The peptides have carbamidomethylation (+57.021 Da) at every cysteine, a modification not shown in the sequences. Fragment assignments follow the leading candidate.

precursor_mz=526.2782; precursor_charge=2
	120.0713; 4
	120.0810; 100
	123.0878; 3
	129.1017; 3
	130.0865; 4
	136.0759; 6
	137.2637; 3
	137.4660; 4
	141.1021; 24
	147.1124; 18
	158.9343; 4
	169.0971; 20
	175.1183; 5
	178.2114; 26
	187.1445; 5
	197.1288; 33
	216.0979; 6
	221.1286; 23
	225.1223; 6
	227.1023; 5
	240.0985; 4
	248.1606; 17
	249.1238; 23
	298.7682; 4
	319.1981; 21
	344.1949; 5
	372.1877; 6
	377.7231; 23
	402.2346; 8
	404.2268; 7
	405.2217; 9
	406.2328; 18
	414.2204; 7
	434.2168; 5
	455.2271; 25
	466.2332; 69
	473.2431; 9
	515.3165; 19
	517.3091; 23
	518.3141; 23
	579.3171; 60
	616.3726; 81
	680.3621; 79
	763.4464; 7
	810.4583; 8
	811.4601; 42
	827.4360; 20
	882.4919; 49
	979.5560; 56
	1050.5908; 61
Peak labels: 147.1124 y1 +K, 248.1606 y2 +T, 319.1981 y3 +A, 466.2332 y4 +M(+15.99), 579.3171 y5 +I, 680.3621 y6 +T, 827.4360 y7 +F, 414.2204 y7²⁺, 225.1223 b2 +(-17.03)-QL, 372.1877 b3 +F, 473.2431 b4 +T, 129.1017 y1-H2O, 130.0865 y1-NH3, 402.2346 y4-CH4SO, 515.3165 y5-CH4SO, 405.2217 y7-H2O²⁺, 455.2271 b4-H2O, 197.1288 a2, 344.1949 a3, 221.1286 int(FT-CO), 249.1238 int(FT), 120.0810 F immonium
Sequence: (-17.03)-QLFTIM(+15.99)ATK - 99%
Chemical formula: C48H78N10O14S
Theoretical neutral mass: 1050.5420 Da
Source protein: Uridine 5'-monophosphate synthase (LOC113492106, A0A7E5VAA5)
Position in protein: 232-240
Observed mass: 1050.542 Da

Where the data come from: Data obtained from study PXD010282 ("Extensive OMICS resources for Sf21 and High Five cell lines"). Species listed for the study: Spodoptera frugiperda and Trichoplusia ni. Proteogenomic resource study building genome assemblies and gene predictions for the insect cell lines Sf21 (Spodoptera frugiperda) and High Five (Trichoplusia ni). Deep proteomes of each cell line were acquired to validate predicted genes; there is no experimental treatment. Experimental condition: strain: High Five; material: cells; extract: tryptic peptides, high pH reversed-phase prefractionated; method: MaxQuant Andromeda peak list, HCD FTMS. The peptides result from digestion with trypsin. Where isotope peaks gave a fragment's charge, it was converted to its singly charged m/z.